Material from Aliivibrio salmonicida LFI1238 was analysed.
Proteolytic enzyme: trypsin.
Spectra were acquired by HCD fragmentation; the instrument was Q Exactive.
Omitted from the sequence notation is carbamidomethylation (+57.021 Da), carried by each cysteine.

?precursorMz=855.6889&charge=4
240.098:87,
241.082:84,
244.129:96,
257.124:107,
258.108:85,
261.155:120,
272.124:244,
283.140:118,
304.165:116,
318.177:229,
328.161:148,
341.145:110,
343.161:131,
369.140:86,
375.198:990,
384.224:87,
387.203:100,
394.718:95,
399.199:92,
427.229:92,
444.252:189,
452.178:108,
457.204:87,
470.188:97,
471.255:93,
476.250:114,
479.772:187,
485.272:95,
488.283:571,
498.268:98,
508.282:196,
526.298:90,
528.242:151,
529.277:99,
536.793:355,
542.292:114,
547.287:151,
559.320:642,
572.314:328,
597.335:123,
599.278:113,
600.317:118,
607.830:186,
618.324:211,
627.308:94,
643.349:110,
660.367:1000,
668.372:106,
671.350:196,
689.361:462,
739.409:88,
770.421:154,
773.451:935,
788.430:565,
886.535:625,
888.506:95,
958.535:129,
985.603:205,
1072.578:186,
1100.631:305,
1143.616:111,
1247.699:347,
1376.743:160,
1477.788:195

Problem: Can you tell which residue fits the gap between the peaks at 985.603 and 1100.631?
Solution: For a gap of 115.028, the match is aspartate (D), with residue mass 115.027.

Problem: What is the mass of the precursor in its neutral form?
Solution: 3418.726 Da; that is (m/z − 1.00728) times 4.

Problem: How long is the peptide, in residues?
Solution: Peptide length = 36 residues.

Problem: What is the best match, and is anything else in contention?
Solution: FGVTAAAAVVAGGAAAEAAEEQTEFDVILTAIGGNK
Certainty: 99%

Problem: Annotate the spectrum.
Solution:
261.16  y2 +NK
318.18  y3 +G
375.20  y4 +G
488.28  y5 +I
559.32  y6 +A
660.37  y7 +T
773.45  y8 +L
886.54  y9 +I
985.60  y10 +V
1100.63  y11 +D
1247.70  y12 +F
1376.74  y13 +E
1477.79  y14 +T
304.17  b3 +FGV
476.25  b5 +TA
547.29  b6 +A
618.32  b7 +A
689.36  b8 +A
788.43  b9 +V
958.54  b11 +VA
1072.58  b13 +GG
1143.62  b14 +A
244.13  y2-NH3
471.26  y5-NH3
542.29  y6-NH3
387.20  b4-H2O
529.28  b6-H2O
600.32  b7-H2O
671.35  b8-H2O
770.42  b9-H2O
240.10  internal EQ-H2O
257.12  internal AGGA
258.11  internal EQ
272.12  internal AAE
343.16  internal AAAE

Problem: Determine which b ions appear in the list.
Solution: b3, b5, b6, b7, b8, b9, b11, b13 and b14.

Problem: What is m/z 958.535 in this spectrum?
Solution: m/z 958.535 is due to b11, that is, the first 11 residues (FGVTAAAAVVA), charge 1+.